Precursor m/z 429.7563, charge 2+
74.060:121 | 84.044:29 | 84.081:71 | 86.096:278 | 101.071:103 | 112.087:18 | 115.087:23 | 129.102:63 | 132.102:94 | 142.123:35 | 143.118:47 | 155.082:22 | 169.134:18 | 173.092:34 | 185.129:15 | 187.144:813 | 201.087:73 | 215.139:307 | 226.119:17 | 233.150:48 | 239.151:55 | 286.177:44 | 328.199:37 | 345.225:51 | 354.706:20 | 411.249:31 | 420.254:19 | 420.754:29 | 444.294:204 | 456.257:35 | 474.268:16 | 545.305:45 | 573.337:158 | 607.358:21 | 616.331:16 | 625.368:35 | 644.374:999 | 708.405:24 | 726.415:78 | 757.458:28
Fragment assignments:
y3: 345.225
y4: 444.294
y5: 573.337
y6: 644.374
y7: 757.458
b2: 215.139
b3: 286.177
y3-NH3: 328.199
a1: 74.060
a2: 187.144
prec-H2O 2+: 420.754
internal AE-CO: 173.092
internal LA: 185.129
internal AE: 201.087
internal AEVR: 456.257
Imm-E-H2O: 84.044
Imm-L/I: 86.096
Imm-R-NH3: 112.087
Candidate peptides: {"TLAEVRAV": "95%", "TLAVREGI": "5%"}
Molecular formula: C37H67N11O12
Mass error: +1.1 ppm
Backbone bonds with an ion: 5 of 7
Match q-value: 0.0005
Species: Homo sapiens
Observed mass: 857.498 Da
Order not fixed by the main ion series: R6-V8

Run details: The sample material stems from Homo sapiens. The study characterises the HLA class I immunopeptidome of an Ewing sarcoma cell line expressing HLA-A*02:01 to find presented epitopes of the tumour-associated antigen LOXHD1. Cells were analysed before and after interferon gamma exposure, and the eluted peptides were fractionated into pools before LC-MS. The sample: run type: fraction series; strain: SK-N-MC expressing HLA-A*02:01; material: cells; health: Ewing sarcoma; treatment: interferon gamma; dose: 100 IU/mL; time: 24 h; extract: HLA class I peptides (bb7.2 immunoprecipitation); fraction: 4. No protease step here; the peptides were measured undigested. Instrument: Orbitrap Fusion (fragmentation by HCD).